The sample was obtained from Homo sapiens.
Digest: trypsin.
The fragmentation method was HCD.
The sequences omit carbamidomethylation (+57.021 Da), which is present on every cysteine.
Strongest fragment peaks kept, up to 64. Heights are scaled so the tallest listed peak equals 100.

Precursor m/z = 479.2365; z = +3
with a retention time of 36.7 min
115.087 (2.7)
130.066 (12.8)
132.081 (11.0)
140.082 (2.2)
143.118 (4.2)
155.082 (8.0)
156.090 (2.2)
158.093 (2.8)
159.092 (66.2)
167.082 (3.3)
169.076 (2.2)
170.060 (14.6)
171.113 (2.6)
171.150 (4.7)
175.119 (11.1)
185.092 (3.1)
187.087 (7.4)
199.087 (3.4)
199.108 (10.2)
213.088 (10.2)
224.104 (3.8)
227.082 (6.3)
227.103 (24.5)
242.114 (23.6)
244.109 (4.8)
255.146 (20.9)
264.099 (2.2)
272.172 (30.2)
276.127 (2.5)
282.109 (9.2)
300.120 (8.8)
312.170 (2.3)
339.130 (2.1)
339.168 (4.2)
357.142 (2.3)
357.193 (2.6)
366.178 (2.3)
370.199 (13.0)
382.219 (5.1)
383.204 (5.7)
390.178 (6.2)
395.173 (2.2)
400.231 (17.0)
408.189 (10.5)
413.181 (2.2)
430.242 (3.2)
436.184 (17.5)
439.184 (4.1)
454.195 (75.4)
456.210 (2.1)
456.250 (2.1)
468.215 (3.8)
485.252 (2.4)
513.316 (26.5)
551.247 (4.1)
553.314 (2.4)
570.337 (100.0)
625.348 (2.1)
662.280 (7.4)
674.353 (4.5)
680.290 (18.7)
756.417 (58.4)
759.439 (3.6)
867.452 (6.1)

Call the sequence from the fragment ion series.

Neutral mass 1434.688 Da (precursor m/z 479.2365, 3+).

Stepping through the y ions from the C-terminus, beginning from water plus a proton (19.018):
y1 175.119: +156.101 = R
y2 272.172: +97.053 = P
y3 400.231: +128.059 = Q
y4 513.316: +113.085 = L/I
y5 570.337: +57.021 = G
y6 756.417: +186.080 = W
Gap between the last y ion and the whole peptide (MH+): 679.28 = a stretch of undetermined residues

b series read N-terminus first; origin at a proton (1.007):
b2 155.082: +154.075 = possibly G + P (order not shown)
b3 242.114: +87.032 = S
b4 339.168: +97.054 = P
b5 454.195: +115.027 = D
b6 551.247: +97.052 = P
b7 680.290: +129.043 = E

Putting the steps together: [154.075]SPDPEWGLQPR. This is not a full sequence. L is written for L/I.

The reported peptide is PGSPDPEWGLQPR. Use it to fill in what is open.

154.075 Da is PG, whose residues add up to 154.074.
Peptide mass: 1434.689 Da (calculated).

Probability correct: 99%
Fragment ions: {"int. GL-CO": 143.118, "b2": 155.082, "y1-NH3": 158.093, "imm W": 159.092, "int. SP-H2O": 167.082, "int. GL": 171.113, "y1": 175.119, "int. SP": 185.092, "int. PE-CO": 199.108, "int. PD": 213.088, "b3-H2O": 224.104, "int. PE": 227.103, "b3": 242.114, "int. WG": 244.109, "y2-NH3": 255.146, "y2": 272.172, "int. SPD-H2O": 282.109, "int. SPD": 300.120, "b4": 339.168, "int. GSPD": 357.142, "int. WGL": 357.193, "y6-NH3^2": 370.199, "y3-H2O": 382.219, "y3-NH3": 383.204, "int. PEW-H2O": 395.173, "y3": 400.231, "int. PEW": 413.181, "b5-H2O": 436.184, "int. PDPE": 439.184, "b5": 454.195, "int. WGLQ": 485.252, "y4": 513.316, "b6": 551.247, "y5-NH3": 553.314, "y5": 570.337, "b7-H2O": 662.280, "b7": 680.290, "y6": 756.417, "y7-H2O": 867.452}